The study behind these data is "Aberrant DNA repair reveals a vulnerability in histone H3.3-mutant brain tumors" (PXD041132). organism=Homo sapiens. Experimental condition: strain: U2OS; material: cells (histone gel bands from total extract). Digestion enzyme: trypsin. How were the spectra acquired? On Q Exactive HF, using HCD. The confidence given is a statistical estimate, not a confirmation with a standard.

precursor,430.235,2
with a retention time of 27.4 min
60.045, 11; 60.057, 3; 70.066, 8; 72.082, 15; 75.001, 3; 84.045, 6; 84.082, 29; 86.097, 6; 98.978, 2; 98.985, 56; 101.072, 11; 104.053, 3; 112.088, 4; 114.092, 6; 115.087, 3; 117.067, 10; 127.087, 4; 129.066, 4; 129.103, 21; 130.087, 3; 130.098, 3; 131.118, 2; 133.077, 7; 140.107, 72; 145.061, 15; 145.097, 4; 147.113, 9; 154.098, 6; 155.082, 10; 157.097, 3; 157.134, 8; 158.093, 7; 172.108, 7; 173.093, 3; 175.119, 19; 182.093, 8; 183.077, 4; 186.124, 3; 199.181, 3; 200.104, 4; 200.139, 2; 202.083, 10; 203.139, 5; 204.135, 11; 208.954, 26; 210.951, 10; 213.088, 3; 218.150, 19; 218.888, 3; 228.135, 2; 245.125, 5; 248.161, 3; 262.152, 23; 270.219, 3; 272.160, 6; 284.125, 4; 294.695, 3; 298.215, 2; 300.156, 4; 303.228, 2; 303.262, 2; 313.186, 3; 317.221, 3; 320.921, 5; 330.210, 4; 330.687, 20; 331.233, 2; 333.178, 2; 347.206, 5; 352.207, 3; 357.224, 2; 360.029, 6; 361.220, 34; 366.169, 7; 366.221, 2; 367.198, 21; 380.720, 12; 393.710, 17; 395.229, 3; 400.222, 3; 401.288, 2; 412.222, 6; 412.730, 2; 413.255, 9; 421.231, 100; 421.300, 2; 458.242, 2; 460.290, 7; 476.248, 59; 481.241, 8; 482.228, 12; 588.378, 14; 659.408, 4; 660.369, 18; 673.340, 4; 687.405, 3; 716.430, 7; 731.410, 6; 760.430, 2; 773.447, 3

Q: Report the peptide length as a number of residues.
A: 7 amino acid residues.

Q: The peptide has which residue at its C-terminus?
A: Arginine, R.

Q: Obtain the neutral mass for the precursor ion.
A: Result 858.455 Da; calc: (m/z − 1.00728) × 2.

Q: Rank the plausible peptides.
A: QAK[Propionyl]DVSR - probable

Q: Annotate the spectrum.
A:
imm. S	60.045
imm. V	72.082
imm. Q-NH3	84.045
a1	101.072
imm. R-NH3	112.088
y1-NH3	158.093
a2	172.108
y1	175.119
b2-H2O	182.093
b2-NH3	183.077
b2	200.104
y2-NH3	245.125
y2	262.152
y5²⁺	330.687
y3	361.220
b3-NH3	367.198
prec-H2O²⁺	421.231
y4-H2O	458.242
y4	476.248
b4-H2O	481.241
b4-NH3	482.228
y5	660.369
y6	731.410

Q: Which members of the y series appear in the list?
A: y1, y2, y3, y4, y5 and y6.

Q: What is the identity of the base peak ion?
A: Ion prec-H2O²⁺ is the peak at m/z 421.231: the whole peptide after loss of water.